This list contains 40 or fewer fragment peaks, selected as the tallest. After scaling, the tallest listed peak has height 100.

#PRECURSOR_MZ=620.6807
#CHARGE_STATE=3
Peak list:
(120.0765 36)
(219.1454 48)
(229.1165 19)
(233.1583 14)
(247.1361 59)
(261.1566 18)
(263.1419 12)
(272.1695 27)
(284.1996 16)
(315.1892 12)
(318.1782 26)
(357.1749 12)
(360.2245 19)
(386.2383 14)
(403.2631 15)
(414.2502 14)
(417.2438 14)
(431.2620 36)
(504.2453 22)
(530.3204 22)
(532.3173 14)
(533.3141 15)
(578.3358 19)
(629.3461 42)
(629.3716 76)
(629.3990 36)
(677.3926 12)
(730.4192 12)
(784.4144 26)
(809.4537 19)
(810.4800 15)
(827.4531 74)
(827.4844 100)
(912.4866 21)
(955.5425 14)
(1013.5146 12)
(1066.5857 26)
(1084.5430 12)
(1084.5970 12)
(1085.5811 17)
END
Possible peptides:
1. VFLAVFVEQPTPFLPR	99%
PTMs: none
Theoretical neutral mass: 1859.0345 Da
Mass error: -7.7 ppm
Matched intensity: 51%
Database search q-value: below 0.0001
Organism: Homo sapiens
Peak annotations: 272.1695 [y2] | 532.3173 [y4] | 629.3716 [y5] | 315.1892 [y5²⁺] | 730.4192 [y6] | 827.4844 [y7] | 955.5425 [y8] | 360.2245 [b3] | 431.2620 [b4] | 530.3204 [b5] | 677.3926 [b6] | 809.4537 [y7-H2O] | 219.1454 [a2] | 229.1165 [internal-VE] | 261.1566 [internal-FL] | 318.1782 [internal-AVF] | 357.1749 [internal-VEQ] | 417.2438 [internal-AVFV] | 504.2453 [internal-FVEQ]

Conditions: Biological source: Homo sapiens. Enzymatic digestion was performed using trypsin. Instrument used: TripleTOF 5600.